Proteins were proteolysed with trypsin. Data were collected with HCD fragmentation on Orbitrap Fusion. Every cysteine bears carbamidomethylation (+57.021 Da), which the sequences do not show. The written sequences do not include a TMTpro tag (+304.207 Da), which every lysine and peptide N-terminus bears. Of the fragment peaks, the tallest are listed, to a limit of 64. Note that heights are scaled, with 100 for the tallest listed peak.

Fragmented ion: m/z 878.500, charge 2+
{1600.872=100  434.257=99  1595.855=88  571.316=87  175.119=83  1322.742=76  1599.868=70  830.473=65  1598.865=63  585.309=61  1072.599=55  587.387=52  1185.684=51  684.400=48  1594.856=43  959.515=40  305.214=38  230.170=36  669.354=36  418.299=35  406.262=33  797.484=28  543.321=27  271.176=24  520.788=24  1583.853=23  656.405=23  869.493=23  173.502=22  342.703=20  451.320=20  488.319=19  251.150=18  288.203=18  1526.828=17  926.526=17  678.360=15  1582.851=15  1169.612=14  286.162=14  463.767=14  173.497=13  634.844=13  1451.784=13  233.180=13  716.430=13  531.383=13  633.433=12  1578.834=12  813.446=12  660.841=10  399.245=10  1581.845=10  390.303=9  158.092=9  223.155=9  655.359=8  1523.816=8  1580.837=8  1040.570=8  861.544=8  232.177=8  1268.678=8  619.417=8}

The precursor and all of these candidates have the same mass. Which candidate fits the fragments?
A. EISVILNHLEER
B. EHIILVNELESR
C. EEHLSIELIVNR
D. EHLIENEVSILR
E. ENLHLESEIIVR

Candidate D, EHLIENEVSILR.

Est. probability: 99%
Annotated peaks:
mz,ion
158.092,y1-NH3
175.119,y1
223.155,int HL-CO
251.150,int HL
271.176,y2-NH3
288.203,y2
305.214,whole tag
406.262,a1
434.257,b1
488.319,y4
520.788,b6++
543.321,a2
571.316,b2
585.309,b7++
587.387,y5
634.844,b8++
656.405,a3
669.354,b9-H2O++
678.360,b9++
684.400,b3
716.430,y6
797.484,b4
813.446,y7-NH3
830.473,y7
869.493,p-H2O++
926.526,b5
959.515,y8
1040.570,b6
1072.599,y9
1169.612,b7
1185.684,y10
1268.678,b8
1322.742,y11